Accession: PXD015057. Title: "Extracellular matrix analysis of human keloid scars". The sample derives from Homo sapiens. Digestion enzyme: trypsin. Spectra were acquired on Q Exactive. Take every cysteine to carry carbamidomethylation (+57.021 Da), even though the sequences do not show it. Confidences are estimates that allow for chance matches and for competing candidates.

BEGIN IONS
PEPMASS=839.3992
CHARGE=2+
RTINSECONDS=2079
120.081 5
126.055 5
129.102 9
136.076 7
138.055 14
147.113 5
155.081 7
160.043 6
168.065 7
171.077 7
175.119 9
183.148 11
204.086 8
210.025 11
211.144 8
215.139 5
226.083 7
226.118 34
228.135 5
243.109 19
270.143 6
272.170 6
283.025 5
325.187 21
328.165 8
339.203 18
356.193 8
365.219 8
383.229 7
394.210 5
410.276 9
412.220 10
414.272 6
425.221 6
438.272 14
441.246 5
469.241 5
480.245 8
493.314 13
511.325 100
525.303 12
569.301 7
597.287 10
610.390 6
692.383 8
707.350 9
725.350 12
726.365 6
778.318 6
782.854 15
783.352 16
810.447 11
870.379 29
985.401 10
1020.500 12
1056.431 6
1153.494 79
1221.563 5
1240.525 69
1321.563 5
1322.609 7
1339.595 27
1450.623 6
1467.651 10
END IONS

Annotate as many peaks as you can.
- 175.119: y1
- 597.287: y4
- 783.352: y6
- 870.379: y7
- 985.401: y8
- 1056.431: y9
- 1153.494: y10
- 1240.525: y11
- 1339.595: y12
- 1467.651: y13
- 782.854: y14++
- 211.144: b2
- 339.203: b3
- 438.272: b4
- 525.303: b5
- 1450.623: y13-NH3
- 183.148: a2
- 410.276: a4
- 226.118: PQ internal
- 228.135: QV internal
- 325.187: PQV internal
- 412.220: PQVS internal
- 136.076: imm. Y

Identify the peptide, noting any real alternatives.
LPQVSPADSGEYVCR
Confidence: 0.99
Next best: none

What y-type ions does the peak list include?
y1, y4, y6, y7, y8, y9, y10, y11, y12, y13 and y14.